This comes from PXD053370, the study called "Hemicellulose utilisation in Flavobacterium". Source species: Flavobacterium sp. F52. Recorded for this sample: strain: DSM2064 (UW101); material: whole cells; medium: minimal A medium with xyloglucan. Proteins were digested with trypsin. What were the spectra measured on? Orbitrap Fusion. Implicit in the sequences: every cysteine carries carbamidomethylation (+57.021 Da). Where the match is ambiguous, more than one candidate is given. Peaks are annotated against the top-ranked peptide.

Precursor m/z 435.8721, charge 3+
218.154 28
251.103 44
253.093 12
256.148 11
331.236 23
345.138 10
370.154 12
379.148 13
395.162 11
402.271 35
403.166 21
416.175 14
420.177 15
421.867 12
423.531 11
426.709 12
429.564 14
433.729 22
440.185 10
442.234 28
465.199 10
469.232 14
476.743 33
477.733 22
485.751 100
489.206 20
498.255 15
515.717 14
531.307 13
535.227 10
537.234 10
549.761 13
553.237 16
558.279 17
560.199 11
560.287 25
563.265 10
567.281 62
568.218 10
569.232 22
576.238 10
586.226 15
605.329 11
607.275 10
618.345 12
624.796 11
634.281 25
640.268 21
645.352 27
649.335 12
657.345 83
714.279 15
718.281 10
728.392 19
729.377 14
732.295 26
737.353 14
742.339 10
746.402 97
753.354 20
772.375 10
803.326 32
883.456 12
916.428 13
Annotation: 331.236 = y3+ | 402.271 = y4+ | 531.307 = y5+ | 645.352 = y6+ | 746.402 = y7+ | 883.456 = y8+ | 442.234 = y8++ | 485.751 = y9++ | 567.281 = y10++ | 624.796 = y11++ | 560.199 = b5+ | 728.392 = y7-H2O+ | 729.377 = y7-NH3+ | 433.729 = y8-NH3++ | 476.743 = y9-H2O++ | 558.279 = y10-H2O++ | 379.148 = b7-H2O++ | 251.103 = internal YS | 345.138 = internal TNE | 416.175 = internal TNEA | 440.185 = internal SHTN | 489.206 = internal YSHT
Hits:
#1 GDYSHTNEAIAK (99%)
Monoisotopic mass: 1304.5997 Da
Share of listed intensity explained: 48%
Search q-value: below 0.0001
Order not shown by the fragments: I10-K12